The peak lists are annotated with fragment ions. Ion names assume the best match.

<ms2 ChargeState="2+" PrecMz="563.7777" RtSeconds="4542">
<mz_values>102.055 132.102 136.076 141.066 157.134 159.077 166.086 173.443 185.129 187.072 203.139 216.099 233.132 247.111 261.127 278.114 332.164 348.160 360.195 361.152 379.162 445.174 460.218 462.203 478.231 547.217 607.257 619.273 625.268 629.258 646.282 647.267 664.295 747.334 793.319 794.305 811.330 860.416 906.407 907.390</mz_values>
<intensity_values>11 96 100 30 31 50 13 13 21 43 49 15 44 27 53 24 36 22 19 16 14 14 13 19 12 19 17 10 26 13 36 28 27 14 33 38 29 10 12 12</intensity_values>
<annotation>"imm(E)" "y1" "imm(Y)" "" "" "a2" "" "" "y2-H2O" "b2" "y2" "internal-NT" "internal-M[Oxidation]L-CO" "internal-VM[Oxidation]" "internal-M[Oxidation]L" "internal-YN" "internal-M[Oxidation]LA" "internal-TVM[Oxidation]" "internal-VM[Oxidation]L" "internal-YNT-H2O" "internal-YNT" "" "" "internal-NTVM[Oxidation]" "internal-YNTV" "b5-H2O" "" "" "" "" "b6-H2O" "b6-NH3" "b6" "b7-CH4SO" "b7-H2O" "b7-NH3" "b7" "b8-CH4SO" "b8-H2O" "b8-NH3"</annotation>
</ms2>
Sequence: GEYNTVM[Oxidation]LAI
Est. probability: 99%
Mods: oxidation on M7
Mass error: +2.9 ppm
Protein match: Thioredoxin reductase 1, cytoplasmic (TXNRD1, Q16881)
Position in protein: 432-441
Organism: Homo sapiens
Measured neutral mass: 1125.541 Da
Stretches of unproven order: G1-E2, Y3-V6

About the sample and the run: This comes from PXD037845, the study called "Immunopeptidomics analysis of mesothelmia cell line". The specimen is from Homo sapiens. Protease: none. The peptides were measured on Orbitrap Fusion.